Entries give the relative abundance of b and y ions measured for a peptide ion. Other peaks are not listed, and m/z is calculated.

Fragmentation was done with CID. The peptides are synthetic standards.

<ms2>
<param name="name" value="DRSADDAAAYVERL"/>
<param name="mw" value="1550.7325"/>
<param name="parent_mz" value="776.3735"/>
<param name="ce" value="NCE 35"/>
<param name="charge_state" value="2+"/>
<mz>272.135 288.203 359.167 417.246 430.204 516.314 545.231 632.776 660.258 679.377 710.826 718.860 731.295 750.414 802.333 821.452 873.370 892.489 1007.516 1036.433 1122.543 1135.501 1193.580 1264.544 1280.612</mz>
<intensity>20 30 10 20 50 30 320 20 390 50 160 1000 470 50 30 40 50 540 380 60 30 40 20 50 60</intensity>
<label>"b2" "y2" "b3" "y3" "b4" "y4" "b5" "b12++" "b6" "y5" "b13++" "y13++" "b7" "y6" "b8" "y7" "b9" "y8" "y9" "b10" "y10" "b11" "y11" "b12" "y12"</label>
</ms2>

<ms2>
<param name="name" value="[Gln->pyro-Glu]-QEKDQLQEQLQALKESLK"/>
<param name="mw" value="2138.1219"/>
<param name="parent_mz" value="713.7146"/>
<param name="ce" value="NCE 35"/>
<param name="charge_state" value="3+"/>
<mz>241.082 242.606 260.197 302.687 347.229 359.229 363.177 369.177 394.747 427.206 458.777 476.271 484.204 491.727 515.319 555.757 579.348 604.366 612.262 643.869 676.328 707.899 717.451 725.346 764.441 768.389 788.488 828.470 832.436 853.405 885.983 896.957 916.546 940.473 950.031 982.448 997.015 1029.630 1110.506 1157.689 1223.590 1286.731 1351.649 1422.686 1535.770</mz>
<intensity>90 90 40 20 200 20 30 140 80 30 220 210 410 210 50 60 230 280 580 240 30 130 60 340 620 20 750 460 10 380 1000 220 600 100 50 210 170 300 320 70 80 60 20 60 60</intensity>
<label>"b2" "b4++" "y2" "y5++" "y3" "y6++" "b6++" "b3" "y7++" "b7++" "y8++" "y4" "b4" "b8++" "y9++" "b9++" "y10++" "y5" "b5" "y11++" "b11++" "y12++" "y6" "b6" "y13++" "b13++" "y7" "y14++" "b14++" "b7" "y15++" "b15++" "y8" "b16++" "y16++" "b8" "b17++" "y9" "b9" "y10" "b10" "y11" "b11" "b12" "b13"</label>
</ms2>

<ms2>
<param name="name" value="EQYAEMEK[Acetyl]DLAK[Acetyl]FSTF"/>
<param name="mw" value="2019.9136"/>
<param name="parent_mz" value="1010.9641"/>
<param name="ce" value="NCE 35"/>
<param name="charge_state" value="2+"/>
<mz>354.166 421.172 485.748 492.209 501.234 526.224 570.800 621.251 635.322 640.279 671.340 675.798 742.377 752.292 760.851 765.363 800.882 834.385 855.461 877.901 881.335 882.413 928.425 946.443 970.488 1051.440 1140.594 1166.467 1269.636 1279.551 1350.588 1400.677 1520.694 1529.719 1600.756 1667.762 1754.794</mz>
<intensity>110 80 10 30 240 10 10 70 120 70 550 50 360 310 970 10 20 870 280 350 220 180 290 130 490 420 310 200 300 720 1000 320 830 80 80 650 70</intensity>
<label>"y3" "b3" "y8++" "b4" "y4" "b8++" "y9++" "b5" "y10++" "b10++" "y5" "b11++" "y6" "b6" "b12++" "y12++" "y13++" "b13++" "y7" "b14++" "b7" "y14++" "b15++" "y15++" "y8" "b8" "y9" "b9" "y10" "b10" "b11" "y11" "b12" "y12" "y13" "b13" "b14"</label>
</ms2>

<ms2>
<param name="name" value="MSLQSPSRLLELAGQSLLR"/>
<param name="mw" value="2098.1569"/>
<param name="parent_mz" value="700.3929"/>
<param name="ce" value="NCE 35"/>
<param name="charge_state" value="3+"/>
<mz>288.203 332.164 372.722 401.287 429.264 444.224 460.222 488.319 493.785 500.766 547.254 550.327 557.308 616.378 621.829 644.307 673.399 678.371 684.920 713.890 728.436 731.339 742.401 744.436 776.962 806.430 820.478 849.946 857.520 884.507 887.440 906.488 941.049 963.030 984.565 986.563 1000.524 1113.609 1242.651</mz>
<intensity>90 10 20 80 30 20 30 140 20 30 60 20 100 120 190 40 1000 510 20 520 20 20 170 280 90 150 150 240 110 80 20 220 70 210 40 100 20 30 40</intensity>
<label>"y2" "b3" "y7++" "y3" "y8++" "b8++" "b4" "y4" "y9++" "b9++" "b5" "y10++" "b10++" "y5" "b11++" "b6" "y6" "b12++" "y12++" "b13++" "y13++" "b7" "b14++" "y7" "y14++" "b15++" "y15++" "b16++" "y8" "y16++" "b8" "b17++" "y17++" "b18++" "y18++" "y9" "b9" "b10" "b11"</label>
</ms2>

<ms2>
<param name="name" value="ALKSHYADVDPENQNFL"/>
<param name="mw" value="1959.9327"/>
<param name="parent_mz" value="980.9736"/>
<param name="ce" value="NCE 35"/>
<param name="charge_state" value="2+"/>
<mz>521.272 537.314 635.315 700.378 720.841 771.415 784.871 824.866 841.892 861.410 886.442 888.913 915.426 945.455 985.510 1075.505 1100.537 1190.532 1197.590 1261.570 1326.632 1424.633 1440.675 1561.692 1568.734 1648.724</mz>
<intensity>10 30 30 70 10 100 50 20 160 830 140 70 510 20 50 60 1000 40 10 50 90 40 50 10 30 30</intensity>
<label>"y4" "b5" "y5" "b6" "b13++" "b7" "b14++" "y14++" "b15++" "y7" "b8" "y15++" "b16++" "y16++" "b9" "y9" "b10" "y10" "b11" "y11" "b12" "y12" "b13" "y13" "b14" "y14"</label>
</ms2>

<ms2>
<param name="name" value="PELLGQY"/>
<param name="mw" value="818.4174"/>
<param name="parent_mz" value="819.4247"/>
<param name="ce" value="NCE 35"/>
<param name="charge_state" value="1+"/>
<mz>310.140 340.187 367.161 453.271 480.245 510.292 593.329 638.351 722.372</mz>
<intensity>30 430 60 350 140 120 320 1000 20</intensity>
<label>"y2" "b3" "y3" "b4" "y4" "b5" "y5" "b6" "y6"</label>
</ms2>

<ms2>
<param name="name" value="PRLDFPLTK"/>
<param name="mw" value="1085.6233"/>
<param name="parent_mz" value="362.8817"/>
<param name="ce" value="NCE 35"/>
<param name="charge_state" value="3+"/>
<mz>147.113 229.652 241.640 248.160 254.161 303.186 315.174 417.242 420.242 458.297 470.766 482.272 495.293 605.366 629.341</mz>
<intensity>90 990 730 160 70 60 290 20 60 1000 60 560 50 120 480</intensity>
<label>"y1" "y4++" "b4++" "y2" "b2" "y5++" "b5++" "y7++" "b7++" "y4" "b8++" "b4" "y8++" "y5" "b5"</label>
</ms2>